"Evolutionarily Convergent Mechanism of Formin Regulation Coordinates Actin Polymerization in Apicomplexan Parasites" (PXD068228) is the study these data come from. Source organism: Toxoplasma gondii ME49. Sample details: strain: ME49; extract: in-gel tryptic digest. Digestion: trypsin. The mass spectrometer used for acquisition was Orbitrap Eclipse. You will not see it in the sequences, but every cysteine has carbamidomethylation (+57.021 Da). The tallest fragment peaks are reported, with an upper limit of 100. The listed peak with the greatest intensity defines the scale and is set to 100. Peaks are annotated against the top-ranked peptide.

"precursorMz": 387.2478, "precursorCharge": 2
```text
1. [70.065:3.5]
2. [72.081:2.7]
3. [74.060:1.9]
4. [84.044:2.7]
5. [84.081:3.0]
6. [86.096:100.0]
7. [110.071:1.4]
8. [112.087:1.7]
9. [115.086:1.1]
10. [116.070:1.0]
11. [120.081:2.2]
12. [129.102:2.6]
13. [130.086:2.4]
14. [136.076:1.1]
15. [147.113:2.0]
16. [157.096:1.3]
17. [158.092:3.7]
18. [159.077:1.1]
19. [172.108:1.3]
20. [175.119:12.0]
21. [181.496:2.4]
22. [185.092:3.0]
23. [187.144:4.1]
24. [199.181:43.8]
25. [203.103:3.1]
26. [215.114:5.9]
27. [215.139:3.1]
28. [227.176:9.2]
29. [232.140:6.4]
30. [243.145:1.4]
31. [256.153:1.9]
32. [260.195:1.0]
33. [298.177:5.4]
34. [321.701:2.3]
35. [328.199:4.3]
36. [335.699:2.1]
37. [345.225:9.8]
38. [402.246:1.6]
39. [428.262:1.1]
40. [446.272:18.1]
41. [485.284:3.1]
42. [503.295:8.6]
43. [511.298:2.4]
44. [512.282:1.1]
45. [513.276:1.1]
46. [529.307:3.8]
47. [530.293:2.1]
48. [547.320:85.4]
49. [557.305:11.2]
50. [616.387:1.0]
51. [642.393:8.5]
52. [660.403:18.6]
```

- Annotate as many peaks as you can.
  175.119 (y1+ +R) | 232.140 (y2+ +G) | 345.225 (y3+ +I) | 446.272 (y4+ +T) | 547.320 (y5+ +T) | 660.403 (y6+ +L) | 227.176 (b2+ +LL) | 158.092 (y1-NH3+) | 215.114 (y2-NH3+) | 328.199 (y3-NH3+) | 428.262 (y4-H2O+) | 529.307 (y5-H2O+) | 530.293 (y5-NH3+) | 642.393 (y6-H2O+) | 321.701 (y6-H2O++) | 199.181 (a2+) | 185.092 (TT-H2O internal) | 187.144 (LT-CO internal) | 203.103 (TT internal) | 215.139 (LT internal) | 74.060 (Imm-T) | 86.096 (Imm-L/I) | 112.087 (Imm-R-NH3)

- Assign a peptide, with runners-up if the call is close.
  LLTTIGR
ID confidence: 0.99
Alternative assignments: n/a

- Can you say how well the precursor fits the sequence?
  Taking 387.2476 as the calculated m/z, the error equals +0.5 ppm.

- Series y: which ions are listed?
  y1, y2, y3, y4, y5 and y6.